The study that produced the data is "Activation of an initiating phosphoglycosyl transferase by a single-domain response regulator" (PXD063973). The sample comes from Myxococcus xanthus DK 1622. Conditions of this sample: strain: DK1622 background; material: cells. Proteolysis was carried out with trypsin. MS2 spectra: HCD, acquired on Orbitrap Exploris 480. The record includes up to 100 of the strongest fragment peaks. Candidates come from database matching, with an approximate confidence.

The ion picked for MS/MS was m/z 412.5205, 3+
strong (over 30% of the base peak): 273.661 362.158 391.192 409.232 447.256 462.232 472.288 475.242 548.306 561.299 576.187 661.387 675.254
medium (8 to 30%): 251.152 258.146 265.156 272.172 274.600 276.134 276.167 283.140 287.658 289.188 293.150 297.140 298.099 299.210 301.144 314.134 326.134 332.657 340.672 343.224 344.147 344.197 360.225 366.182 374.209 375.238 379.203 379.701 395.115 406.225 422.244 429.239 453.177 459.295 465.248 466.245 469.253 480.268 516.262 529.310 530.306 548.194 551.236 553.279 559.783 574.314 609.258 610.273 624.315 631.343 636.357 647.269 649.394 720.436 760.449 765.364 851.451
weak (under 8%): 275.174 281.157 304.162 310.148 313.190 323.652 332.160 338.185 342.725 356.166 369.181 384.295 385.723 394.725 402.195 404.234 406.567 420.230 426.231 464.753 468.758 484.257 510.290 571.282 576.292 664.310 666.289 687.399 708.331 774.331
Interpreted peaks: 304.162: y2, 391.192: y3, 462.232: y4, 561.299: y5, 281.157: y5^2, 298.099: b2, 576.187: b4, 675.254: b5, 774.331: b6, 395.115: b3-H2O, 548.194: a4, 258.146: internal-VAS
Rank 1: HC[Carbamidomethyl]DYVVASER
Posterior probability: 99%
Modifications: carbamidomethylation on C2
Monoisotopic mass: 1234.5401 Da
Share of listed intensity explained: 23%
Backbone bonds with an ion: 6 of 9
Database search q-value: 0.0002
From protein: Enoyl-CoA hydratase/isomerase family protein (MXAN_7157, Q1CWF3)
Neutral mass: 1234.540 Da
Termini: one end was not made by the enzyme
Residues whose order the peaks leave open: H1-C2, D3-Y4, E9-R10